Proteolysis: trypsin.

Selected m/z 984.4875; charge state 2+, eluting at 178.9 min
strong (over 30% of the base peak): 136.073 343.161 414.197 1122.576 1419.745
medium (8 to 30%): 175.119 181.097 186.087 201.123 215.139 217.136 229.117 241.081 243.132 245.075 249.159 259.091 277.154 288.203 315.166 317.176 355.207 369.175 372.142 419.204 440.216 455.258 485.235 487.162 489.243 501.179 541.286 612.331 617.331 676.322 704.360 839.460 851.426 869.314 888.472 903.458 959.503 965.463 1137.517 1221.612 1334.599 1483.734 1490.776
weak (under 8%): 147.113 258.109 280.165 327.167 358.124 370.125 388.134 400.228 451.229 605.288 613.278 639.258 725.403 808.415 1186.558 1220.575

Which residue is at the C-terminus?
Residue: arginine (R).

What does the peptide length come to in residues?
Number of residues: 17.

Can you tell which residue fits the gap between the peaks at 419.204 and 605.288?
Here the gap is 186.084, a match for tryptophan (W) with its residue mass of 186.079.

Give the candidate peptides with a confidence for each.
DLNAAPTVYAYLAWPM[Oxidation]R
Assignment confidence: 99%

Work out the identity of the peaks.
mz,ion
136.073,imm Y
175.119,y1
201.123,a2
229.117,b2
315.166,a3
343.161,b3
355.207,y3-CH4SO
414.197,b4
419.204,y3
485.235,b5
541.286,y4-CH4SO
605.288,y4
676.322,y5
725.403,y6-CH4SO
888.472,y7-CH4SO
959.503,y8-CH4SO
1122.576,y9-CH4SO
1186.558,y9
1419.745,y12-CH4SO
1483.734,y12
1490.776,y13-CH4SO

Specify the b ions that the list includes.
b2, b3, b4 and b5.

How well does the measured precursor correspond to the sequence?
From the calculated m/z, 984.4878, an error of -0.3 ppm follows.

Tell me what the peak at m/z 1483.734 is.
m/z 1483.734 is assigned as y12, that is, the last 12 residues (PTVYAYLAWPMR), charge 1+.

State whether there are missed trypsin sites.
None were missed.